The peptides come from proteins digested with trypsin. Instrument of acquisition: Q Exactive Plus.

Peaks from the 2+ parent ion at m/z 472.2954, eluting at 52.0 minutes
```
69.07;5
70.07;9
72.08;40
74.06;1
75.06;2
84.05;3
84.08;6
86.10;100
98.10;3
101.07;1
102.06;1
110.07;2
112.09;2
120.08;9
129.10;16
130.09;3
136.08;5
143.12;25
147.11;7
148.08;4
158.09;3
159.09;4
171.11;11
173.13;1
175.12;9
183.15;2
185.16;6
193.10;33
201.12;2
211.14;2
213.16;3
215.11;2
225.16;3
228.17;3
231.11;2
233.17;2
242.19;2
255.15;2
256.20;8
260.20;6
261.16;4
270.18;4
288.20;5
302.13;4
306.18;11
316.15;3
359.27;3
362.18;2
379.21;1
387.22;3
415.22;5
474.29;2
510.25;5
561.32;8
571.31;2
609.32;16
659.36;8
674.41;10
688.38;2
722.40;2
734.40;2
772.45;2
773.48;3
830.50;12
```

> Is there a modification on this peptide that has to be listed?
No modifications to list.

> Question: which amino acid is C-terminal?
K (lysine).

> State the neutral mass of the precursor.
From (m/z − 1.00728) × 2 we get 942.576 Da.

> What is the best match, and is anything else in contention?
IGVLSDVLK
Reliability: 99%

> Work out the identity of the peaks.
147.11 y1 | 260.20 y2 | 359.27 y3 | 474.29 y4 | 561.32 y5 | 674.41 y6 | 773.48 y7 | 830.50 y8 | 171.11 b2 | 270.18 b3 | 129.10 y1-H2O | 130.09 y1-NH3 | 143.12 a2 | 242.19 a3 | 173.13 int. LS-CO | 185.16 int. VL-CO | 201.12 int. LS | 213.16 int. VL | 302.13 int. SDV | 316.15 int. LSD | 415.22 int. VLSD | 72.08 imm V | 84.08 imm K-NH3 | 86.10 imm L/I

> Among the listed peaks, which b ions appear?
b2 and b3.

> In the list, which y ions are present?
y1, y2, y3, y4, y5, y6, y7 and y8.

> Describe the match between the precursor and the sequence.
A theoretical m/z of 472.2948 puts the error at +1.3 ppm.